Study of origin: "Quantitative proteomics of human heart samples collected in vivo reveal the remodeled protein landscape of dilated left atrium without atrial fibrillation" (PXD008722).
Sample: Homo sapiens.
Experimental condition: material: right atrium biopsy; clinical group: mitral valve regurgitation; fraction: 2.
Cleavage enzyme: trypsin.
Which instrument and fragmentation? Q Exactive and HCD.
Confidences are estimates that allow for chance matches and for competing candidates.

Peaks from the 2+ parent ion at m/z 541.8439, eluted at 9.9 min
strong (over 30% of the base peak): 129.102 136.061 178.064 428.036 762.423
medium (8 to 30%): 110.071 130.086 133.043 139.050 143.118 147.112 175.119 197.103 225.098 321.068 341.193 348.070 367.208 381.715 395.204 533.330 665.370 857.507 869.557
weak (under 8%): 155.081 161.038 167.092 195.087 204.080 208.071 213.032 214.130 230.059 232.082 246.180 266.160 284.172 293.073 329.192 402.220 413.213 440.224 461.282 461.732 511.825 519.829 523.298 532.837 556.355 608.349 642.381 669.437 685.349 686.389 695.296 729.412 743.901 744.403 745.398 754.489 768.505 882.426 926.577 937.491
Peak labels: 533.33 parent-17^2; 175.12 y1; 197.10 b2-17; 869.56 y8; 532.84 parent-18^2; 669.44 y6; 754.49 b7; 214.13 b2; 768.51 y7; 329.19 y3; 556.36 y5
Shortlist:
1) GRTVIVKGPR (probable)
Mods: none
Formula: C47H87N17O12
Calculated mass: 1081.6720 Da
Precursor mass error: +1.1 ppm
Matched intensity: 12%
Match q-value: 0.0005
From protein: Large ribosomal subunit protein uL6 (RPL9, P32969)
Taxon: Homo sapiens
Observed mass: 1081.673 Da